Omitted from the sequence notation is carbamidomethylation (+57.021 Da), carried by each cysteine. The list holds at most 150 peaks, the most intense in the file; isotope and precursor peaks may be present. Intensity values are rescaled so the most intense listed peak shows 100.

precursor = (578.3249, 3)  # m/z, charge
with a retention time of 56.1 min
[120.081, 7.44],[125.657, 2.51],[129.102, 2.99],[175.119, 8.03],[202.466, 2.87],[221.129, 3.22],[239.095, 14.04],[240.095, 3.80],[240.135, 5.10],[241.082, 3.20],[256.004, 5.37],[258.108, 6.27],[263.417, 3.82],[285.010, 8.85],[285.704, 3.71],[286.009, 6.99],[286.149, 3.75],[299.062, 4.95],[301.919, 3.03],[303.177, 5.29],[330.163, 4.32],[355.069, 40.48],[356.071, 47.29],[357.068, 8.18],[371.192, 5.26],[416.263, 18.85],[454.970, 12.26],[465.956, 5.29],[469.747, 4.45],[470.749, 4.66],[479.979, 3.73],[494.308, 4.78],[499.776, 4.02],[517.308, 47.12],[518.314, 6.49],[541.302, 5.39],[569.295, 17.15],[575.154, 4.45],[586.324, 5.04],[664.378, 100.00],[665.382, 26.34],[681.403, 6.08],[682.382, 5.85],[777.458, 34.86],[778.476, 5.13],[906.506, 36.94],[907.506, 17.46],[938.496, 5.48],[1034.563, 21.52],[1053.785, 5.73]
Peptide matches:
1. QKSELIQELFTLQR (prob. 0.99)
Mods: none; Molecular formula: C77H129N21O24; Monoisotopic mass: 1731.9519 Da; Cleavages seen: 9 of 13; Neutral mass: 1731.953 Da; Stretches of unproven order: Q1-L5
What each peak is:
  120.081 b2-H2O(2+)
  175.119 y1
  240.135 b2-NH3
  258.108 internal-QE
  286.149 y2-NH3
  303.177 y2
  330.163 internal-SEL
  371.192 internal-IQE
  416.263 y3
  469.747 b8-H2O(2+)
  517.308 y4
  518.314 y4+i
  569.295 b5-NH3
  586.324 b5
  664.378 y5
  665.382 y5+i
  681.403 b6-H2O
  682.382 b6-NH3
  777.458 y6
  906.506 y7
  907.506 y7+i
  938.496 b8-H2O
  1034.563 y8

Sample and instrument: Origin (species): Homo sapiens. The digesting enzyme was trypsin. Fragmentation method: HCD.